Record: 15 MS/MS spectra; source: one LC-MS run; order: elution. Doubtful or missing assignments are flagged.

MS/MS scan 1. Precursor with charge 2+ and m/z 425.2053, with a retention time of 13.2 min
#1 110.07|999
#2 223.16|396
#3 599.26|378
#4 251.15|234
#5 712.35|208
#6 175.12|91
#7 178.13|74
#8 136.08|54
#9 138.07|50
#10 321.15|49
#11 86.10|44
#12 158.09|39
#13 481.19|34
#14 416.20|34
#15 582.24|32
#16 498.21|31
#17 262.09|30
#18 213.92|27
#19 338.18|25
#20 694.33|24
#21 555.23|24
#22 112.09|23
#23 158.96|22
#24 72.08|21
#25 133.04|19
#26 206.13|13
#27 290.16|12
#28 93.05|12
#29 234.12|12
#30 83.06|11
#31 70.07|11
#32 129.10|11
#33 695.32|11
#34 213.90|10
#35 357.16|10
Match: not identified

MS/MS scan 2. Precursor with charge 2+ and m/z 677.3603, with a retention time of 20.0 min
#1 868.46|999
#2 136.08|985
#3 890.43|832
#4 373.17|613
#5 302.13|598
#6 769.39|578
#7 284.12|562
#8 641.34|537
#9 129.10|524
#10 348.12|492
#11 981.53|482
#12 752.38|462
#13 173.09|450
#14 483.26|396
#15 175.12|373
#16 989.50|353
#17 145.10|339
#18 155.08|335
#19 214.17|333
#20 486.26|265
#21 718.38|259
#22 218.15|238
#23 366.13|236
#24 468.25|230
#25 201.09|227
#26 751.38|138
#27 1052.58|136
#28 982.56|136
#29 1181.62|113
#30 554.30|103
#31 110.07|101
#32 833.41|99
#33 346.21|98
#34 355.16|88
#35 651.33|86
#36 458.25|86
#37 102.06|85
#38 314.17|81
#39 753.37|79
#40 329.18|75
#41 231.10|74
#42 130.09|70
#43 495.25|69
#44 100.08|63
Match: KDELTAAAELHR (0.70)
Labelled peaks: 868.46 [y8] | 373.17 [b3] | 981.53 [y9] | 175.12 [y1] | 486.26 [b4] | 468.25 [b4-H2O] | 554.30 [y4] | 110.07 [imm(H)] | 355.16 [b3-H2O] | 102.06 [imm(E)] | 314.17 [internal-AEL]

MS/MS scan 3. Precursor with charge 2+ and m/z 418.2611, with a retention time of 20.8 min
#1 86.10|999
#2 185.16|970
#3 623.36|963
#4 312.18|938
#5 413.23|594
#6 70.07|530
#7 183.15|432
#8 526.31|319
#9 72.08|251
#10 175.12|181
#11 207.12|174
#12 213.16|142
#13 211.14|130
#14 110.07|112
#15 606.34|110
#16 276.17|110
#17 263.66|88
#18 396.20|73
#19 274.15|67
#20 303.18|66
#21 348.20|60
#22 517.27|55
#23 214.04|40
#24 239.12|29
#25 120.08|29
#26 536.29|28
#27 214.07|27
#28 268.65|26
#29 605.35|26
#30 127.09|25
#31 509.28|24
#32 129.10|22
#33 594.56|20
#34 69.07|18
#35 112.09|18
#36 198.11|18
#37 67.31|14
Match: IVPLHTR (0.80)
Labelled peaks: 86.10 [imm(L/I)] | 185.16 [a2] | 623.36 [y5] | 312.18 [y5++] | 413.23 [y3] | 70.07 [imm(P)] | 183.15 [internal-PL-CO] | 526.31 [y4] | 72.08 [imm(V)] | 175.12 [y1] | 213.16 [b2] | 211.14 [internal-PL] | 110.07 [imm(H)] | 606.34 [y5-NH3] | 276.17 [y2] | 263.66 [y4++] | 396.20 [y3-NH3] | 303.18 [y5-H2O++] | 348.20 [internal-PLH] | 239.12 [internal-HT] | 605.35 [y5-H2O] | 509.28 [y4-NH3] | 112.09 [imm(R-NH3)]

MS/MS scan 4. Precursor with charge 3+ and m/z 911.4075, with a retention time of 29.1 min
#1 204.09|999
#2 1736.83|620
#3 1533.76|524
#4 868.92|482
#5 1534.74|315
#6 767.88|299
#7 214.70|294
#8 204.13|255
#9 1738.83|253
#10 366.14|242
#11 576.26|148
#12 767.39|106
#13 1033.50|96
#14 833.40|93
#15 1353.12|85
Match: no peptide assigned

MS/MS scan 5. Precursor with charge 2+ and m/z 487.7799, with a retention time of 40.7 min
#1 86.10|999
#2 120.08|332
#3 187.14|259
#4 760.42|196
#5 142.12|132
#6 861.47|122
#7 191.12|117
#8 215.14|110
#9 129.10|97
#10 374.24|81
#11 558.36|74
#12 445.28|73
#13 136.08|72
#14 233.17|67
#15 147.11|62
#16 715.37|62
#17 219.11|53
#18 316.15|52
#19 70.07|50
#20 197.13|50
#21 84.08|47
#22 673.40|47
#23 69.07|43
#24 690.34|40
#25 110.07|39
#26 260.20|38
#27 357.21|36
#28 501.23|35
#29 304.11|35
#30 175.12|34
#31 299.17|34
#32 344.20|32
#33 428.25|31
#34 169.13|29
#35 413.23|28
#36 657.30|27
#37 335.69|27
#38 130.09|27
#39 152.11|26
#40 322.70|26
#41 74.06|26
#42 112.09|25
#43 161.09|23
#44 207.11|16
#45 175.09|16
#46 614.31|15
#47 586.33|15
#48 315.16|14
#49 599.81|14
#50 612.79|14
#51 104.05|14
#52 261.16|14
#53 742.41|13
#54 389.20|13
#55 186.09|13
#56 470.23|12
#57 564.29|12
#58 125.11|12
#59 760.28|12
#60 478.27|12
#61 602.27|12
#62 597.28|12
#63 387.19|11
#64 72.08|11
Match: none found

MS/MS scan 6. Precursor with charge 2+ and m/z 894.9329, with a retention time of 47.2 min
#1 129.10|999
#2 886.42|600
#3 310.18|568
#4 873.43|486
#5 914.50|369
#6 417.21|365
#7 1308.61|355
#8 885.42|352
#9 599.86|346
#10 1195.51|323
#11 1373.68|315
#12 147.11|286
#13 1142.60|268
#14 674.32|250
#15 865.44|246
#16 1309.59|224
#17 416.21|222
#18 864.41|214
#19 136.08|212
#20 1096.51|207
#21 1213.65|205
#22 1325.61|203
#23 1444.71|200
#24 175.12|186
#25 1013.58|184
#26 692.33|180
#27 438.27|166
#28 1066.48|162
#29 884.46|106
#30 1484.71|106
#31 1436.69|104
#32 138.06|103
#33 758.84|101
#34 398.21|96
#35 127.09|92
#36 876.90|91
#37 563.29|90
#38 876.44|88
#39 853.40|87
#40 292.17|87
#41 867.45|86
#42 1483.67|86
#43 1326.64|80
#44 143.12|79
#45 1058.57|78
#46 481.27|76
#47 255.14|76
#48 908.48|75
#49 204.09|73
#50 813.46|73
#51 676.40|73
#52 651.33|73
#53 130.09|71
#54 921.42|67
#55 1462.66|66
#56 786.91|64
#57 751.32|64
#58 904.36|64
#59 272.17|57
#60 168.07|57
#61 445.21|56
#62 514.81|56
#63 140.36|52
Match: unidentified

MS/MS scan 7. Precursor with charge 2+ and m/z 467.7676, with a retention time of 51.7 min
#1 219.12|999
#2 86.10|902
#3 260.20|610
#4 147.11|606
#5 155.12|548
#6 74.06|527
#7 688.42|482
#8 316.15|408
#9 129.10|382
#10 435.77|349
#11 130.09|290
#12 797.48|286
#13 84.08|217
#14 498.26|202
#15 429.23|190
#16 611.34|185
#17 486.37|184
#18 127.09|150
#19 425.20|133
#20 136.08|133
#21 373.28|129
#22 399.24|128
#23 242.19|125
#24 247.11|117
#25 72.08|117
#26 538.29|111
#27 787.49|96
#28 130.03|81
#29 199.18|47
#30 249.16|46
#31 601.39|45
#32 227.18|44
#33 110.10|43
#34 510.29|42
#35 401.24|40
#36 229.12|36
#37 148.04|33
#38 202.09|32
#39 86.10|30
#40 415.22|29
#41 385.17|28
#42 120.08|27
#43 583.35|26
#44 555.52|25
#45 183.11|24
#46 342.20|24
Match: no reliable match

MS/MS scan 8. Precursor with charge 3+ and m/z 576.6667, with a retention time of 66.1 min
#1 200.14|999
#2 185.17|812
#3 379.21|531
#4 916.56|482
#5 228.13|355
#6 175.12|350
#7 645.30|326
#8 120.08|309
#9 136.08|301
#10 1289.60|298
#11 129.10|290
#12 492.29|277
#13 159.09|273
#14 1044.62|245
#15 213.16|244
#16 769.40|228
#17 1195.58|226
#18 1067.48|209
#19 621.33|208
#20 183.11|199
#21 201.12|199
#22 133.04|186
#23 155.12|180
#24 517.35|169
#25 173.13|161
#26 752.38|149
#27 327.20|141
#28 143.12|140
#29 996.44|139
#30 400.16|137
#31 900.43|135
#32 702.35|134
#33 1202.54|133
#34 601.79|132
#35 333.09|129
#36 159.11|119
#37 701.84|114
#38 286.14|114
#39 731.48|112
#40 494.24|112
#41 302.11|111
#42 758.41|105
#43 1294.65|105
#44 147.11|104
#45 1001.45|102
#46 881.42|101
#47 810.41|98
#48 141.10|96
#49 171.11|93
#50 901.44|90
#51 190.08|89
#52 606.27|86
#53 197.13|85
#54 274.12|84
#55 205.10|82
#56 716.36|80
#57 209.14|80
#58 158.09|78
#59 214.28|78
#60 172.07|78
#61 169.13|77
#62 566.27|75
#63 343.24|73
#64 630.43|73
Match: not identified
Several fragments fit a peptide of similar m/z: NIVLSGGSTMFKDFGR (3+, m/z 576.97): 175.12 [y1] | 228.13 [b2] | 327.20 [b3] | 379.21 [y3] | 494.24 [y4] | 769.40 [y6] | 1289.60 [y12]

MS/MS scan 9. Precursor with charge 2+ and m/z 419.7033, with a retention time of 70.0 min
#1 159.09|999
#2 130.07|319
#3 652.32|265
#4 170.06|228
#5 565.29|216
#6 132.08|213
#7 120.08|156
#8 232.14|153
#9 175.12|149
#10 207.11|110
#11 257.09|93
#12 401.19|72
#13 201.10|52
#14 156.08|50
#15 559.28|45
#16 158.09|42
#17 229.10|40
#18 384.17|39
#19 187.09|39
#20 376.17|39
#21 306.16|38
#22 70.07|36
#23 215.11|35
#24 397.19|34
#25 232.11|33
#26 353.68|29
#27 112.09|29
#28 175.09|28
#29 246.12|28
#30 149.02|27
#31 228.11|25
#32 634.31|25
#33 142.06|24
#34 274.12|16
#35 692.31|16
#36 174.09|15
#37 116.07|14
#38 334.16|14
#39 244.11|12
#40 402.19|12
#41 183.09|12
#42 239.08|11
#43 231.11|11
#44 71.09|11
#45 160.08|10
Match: unidentified

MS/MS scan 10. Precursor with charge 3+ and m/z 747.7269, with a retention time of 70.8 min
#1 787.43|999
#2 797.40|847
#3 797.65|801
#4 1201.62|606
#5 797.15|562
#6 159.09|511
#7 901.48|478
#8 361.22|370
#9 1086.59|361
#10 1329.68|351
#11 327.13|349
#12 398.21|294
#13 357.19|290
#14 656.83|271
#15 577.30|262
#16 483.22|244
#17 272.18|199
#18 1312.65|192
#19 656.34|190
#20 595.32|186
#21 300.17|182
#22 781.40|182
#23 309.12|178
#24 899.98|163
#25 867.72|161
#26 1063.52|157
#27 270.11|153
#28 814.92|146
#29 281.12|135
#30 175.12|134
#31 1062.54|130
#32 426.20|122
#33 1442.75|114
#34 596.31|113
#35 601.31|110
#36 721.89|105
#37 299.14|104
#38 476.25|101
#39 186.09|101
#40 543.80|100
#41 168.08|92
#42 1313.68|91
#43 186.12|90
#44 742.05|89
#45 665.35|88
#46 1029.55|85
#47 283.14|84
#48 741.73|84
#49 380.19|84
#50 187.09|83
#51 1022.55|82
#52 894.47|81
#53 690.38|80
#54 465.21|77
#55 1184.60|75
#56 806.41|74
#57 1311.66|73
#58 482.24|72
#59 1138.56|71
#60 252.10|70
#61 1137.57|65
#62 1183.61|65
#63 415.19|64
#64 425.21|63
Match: no confident match

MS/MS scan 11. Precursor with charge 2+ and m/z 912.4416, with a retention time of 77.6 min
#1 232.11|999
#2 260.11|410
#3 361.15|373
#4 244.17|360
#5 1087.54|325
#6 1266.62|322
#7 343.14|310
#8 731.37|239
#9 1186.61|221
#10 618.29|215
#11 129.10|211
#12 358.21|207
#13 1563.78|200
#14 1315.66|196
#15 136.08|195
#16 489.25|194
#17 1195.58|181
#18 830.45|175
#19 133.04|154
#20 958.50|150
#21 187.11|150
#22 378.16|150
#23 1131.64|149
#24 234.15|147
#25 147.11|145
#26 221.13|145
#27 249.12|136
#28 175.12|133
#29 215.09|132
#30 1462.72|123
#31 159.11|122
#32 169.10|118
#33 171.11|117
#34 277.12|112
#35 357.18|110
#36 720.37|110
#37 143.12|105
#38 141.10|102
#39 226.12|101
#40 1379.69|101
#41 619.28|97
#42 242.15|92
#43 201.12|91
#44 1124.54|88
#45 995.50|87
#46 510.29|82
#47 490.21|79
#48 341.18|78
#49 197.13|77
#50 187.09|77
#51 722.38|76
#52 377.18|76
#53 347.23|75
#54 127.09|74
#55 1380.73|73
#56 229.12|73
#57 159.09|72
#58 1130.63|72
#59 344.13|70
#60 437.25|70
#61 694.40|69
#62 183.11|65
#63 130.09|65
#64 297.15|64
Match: no reliable match
Several fragments fit a peptide of similar m/z: C[Carbamidomethyl]VTFEVEQVIEMNPK (2+, m/z 911.94): 147.11 [y1] | 244.17 [y2] | 260.11 [b2] | 361.15 [b3] | 489.25 [y4] | 618.29 [y5] | 731.37 [y6] | 830.45 [y7] | 958.50 [y8] | 1087.54 [y9] | 1186.61 [y10] | 1315.66 [y11] | 1462.72 [y12] | 1563.78 [y13]

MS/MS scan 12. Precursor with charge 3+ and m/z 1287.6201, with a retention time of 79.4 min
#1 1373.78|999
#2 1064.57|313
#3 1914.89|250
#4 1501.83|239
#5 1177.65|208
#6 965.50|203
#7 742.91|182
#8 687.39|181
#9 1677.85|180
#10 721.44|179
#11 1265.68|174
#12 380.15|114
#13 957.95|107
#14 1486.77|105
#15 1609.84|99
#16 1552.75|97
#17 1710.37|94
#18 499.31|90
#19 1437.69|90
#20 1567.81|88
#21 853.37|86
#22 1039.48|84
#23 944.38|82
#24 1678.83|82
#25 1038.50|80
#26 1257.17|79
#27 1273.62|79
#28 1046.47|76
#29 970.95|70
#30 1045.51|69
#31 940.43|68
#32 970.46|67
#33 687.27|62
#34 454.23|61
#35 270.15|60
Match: no confident match

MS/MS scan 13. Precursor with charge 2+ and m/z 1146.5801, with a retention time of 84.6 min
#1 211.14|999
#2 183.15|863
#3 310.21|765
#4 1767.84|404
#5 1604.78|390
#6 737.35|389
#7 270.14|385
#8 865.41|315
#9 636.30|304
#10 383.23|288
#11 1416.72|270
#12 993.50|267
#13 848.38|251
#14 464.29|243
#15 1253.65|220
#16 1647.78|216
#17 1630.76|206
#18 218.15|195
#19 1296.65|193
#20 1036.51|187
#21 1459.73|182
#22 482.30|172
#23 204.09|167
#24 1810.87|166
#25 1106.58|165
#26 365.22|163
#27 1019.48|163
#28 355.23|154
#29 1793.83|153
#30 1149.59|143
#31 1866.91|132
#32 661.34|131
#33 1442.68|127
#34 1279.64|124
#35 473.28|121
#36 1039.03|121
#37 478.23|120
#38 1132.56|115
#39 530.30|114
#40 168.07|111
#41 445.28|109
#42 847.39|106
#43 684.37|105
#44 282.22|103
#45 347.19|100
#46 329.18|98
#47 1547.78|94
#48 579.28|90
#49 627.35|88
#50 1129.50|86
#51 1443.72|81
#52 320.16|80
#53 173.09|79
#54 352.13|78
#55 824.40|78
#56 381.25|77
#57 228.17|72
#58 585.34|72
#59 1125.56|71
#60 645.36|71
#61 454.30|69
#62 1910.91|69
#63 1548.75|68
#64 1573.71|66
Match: unidentified

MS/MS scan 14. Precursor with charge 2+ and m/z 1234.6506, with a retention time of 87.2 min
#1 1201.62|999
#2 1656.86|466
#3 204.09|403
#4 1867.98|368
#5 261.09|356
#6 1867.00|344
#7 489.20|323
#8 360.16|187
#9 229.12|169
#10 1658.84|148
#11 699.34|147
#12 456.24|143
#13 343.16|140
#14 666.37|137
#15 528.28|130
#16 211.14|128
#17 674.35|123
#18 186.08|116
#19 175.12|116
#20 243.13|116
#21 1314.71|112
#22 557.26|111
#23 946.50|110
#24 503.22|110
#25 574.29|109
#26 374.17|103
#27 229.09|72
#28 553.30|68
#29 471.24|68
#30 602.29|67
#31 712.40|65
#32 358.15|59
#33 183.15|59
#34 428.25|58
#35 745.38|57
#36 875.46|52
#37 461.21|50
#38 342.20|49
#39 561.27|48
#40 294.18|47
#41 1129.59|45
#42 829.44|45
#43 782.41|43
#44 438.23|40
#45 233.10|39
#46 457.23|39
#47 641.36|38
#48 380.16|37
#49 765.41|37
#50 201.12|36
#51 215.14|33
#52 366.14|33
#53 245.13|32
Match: no reliable match

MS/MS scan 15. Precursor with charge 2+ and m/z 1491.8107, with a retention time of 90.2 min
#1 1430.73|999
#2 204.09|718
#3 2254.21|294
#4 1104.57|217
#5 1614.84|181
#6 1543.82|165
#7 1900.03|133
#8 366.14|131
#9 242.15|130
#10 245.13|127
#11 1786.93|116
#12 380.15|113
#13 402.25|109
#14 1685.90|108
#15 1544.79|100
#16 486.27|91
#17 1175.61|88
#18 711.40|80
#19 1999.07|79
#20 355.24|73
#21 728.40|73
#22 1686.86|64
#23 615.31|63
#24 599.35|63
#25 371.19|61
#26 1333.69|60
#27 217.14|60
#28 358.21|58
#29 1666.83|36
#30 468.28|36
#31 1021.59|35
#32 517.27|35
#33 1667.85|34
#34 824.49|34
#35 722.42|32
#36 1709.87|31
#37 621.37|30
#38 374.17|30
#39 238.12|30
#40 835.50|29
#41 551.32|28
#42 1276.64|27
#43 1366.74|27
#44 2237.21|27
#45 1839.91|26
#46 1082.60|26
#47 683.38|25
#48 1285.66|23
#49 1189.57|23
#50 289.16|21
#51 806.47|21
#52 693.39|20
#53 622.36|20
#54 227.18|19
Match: no reliable match

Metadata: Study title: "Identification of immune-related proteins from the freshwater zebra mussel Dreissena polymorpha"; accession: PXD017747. Origin (species): Dreissena polymorpha. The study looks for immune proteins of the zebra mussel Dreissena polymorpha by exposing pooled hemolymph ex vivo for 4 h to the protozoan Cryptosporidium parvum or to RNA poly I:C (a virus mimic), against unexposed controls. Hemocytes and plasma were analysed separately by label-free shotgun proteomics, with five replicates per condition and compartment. The protease here was trypsin. MS used: Q Exactive HF.